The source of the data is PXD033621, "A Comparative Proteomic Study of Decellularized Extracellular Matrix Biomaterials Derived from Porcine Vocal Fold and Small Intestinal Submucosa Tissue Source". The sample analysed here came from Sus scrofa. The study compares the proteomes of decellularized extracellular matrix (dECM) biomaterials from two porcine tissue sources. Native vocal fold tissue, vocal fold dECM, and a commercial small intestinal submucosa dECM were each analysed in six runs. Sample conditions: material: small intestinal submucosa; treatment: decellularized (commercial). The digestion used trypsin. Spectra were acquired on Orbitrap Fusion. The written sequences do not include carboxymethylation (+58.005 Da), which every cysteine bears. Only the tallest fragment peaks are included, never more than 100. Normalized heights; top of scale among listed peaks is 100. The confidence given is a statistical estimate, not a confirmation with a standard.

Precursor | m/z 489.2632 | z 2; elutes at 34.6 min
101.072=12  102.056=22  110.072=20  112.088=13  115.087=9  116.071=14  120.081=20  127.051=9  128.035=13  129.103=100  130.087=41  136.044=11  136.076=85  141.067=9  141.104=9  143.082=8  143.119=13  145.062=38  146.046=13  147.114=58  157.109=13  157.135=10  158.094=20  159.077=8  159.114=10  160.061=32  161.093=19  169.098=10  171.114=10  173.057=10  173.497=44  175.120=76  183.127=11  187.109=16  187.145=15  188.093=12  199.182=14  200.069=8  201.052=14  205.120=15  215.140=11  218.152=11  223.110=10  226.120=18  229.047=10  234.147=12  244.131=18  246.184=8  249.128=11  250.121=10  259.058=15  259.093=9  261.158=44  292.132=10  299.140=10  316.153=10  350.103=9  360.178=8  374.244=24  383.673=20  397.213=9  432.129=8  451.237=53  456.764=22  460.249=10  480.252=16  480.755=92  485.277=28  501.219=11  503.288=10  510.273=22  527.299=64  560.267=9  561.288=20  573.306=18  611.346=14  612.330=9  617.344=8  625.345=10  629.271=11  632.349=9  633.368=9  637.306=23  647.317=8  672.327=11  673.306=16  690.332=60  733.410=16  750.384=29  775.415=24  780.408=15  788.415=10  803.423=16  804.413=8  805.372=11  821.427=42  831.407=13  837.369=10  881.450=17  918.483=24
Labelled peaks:
175.120: y1 +R
451.237: y3 +M(+31.99)L
637.306: y5 +AD
750.384: y6 +I
821.427: y7 +A
527.299: b5
690.332: b6 +M(+31.99)
803.423: b7 +L
157.109: y1-H2O
158.094: y1-NH3
804.413: y7-NH3
510.273: b5-NH3
672.327: b6-H2O
673.306: b6-NH3
775.415: a7
480.755: parent-NH3^2
350.103: int(ADM(+31.99))
112.088: R-NH3 immonium
Putative IDs: {"RAIADM(+31.99)LR": "fairly high"}
Precursor error: -0.6 ppm | Intensity explained: 30% | Residues the ladder does not order: A4-D5